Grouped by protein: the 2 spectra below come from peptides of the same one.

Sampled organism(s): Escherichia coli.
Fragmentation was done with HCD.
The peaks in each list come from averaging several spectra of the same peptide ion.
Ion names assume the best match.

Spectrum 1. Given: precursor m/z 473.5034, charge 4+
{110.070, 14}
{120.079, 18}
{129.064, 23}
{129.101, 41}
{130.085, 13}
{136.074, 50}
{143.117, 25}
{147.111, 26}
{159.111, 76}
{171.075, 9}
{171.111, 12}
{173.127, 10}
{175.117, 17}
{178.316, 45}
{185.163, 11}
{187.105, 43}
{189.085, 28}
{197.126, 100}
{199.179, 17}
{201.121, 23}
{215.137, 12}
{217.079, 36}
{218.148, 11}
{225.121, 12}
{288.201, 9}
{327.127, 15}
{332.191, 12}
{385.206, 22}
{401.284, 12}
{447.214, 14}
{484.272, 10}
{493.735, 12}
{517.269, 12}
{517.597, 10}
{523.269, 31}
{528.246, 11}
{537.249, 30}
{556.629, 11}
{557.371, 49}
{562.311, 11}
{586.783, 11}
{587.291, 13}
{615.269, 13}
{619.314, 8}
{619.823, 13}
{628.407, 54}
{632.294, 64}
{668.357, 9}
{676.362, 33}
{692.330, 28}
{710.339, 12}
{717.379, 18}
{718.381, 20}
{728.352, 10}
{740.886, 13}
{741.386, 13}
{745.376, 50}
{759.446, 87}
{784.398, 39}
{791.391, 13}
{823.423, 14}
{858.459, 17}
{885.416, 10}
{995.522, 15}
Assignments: {"y1 +K": 147.111, "y2 +A": 218.148, "y3 +N": 332.191, "y4 +D": 447.214, "y6 +GQ": 632.294, "y7 +I": 745.376, "y8 +I": 858.459, "y9 +H": 995.522, "y10++ +K": 562.311, "y11++ +D": 619.823, "y12++ +L": 676.362, "y13++ +E": 740.886, "y14++ +S": 784.398, "y14+++": 523.269, "b2 +E[Glu->pyro-Glu]I": 225.121, "b9++": 517.269, "y1-H2O": 129.101, "y1-NH3": 130.085, "y2-NH3": 201.121, "y6-NH3": 615.269, "y7-NH3": 728.352, "a2": 197.126, "imm H": 110.070, "y13++ iso1": 741.386}
Possible peptides:
1) E[Glu->pyro-Glu]IVSELDKHIIGQDNAK | 0.99

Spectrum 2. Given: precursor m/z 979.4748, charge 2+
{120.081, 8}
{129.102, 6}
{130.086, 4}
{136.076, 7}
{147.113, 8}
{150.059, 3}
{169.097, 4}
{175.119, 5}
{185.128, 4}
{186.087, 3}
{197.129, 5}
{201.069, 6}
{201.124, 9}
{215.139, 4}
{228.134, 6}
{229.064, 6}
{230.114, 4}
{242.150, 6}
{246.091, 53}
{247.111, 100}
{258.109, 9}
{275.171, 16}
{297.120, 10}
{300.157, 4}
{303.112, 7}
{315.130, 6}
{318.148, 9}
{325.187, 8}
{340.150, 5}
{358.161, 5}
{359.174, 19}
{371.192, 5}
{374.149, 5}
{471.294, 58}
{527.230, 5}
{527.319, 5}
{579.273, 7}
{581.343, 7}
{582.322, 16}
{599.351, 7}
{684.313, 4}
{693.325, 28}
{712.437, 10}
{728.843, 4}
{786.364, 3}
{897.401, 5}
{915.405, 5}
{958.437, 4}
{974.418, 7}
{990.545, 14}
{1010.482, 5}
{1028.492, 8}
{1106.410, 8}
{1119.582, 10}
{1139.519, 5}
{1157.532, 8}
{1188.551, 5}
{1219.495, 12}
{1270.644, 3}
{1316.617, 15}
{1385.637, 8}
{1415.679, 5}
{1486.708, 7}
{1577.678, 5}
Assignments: {"y1 +M": 150.059, "y2 +P": 247.111, "y3 +A": 318.148, "b3 +EGQ": 315.130, "b7": 786.364, "b8 +E": 915.405, "b9 +I": 1028.492, "b10 +E": 1157.532, "b10++": 579.273, "b12 +ID": 1385.637, "b12++": 693.325, "b3-H2O": 297.120, "b8-H2O": 897.401, "b9-H2O": 1010.482, "b10-H2O": 1139.519, "int. DLA": 300.157, "int. EID-H2O": 340.150, "int. EID": 358.161, "int. DLAA": 371.192}
Possible peptides:
1) EGQLDDKEIEIDLAAAPM | 0.99

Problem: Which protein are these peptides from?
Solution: ATP-dependent protease ATPase subunit HslU (hslU, P0A6H5).

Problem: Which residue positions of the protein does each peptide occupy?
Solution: EIVSELDKHIIGQDNAK (8-24), EGQLDDKEIEIDLAAAPM (165-182).

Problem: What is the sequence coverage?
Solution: 35 of 443 residues covered (8%).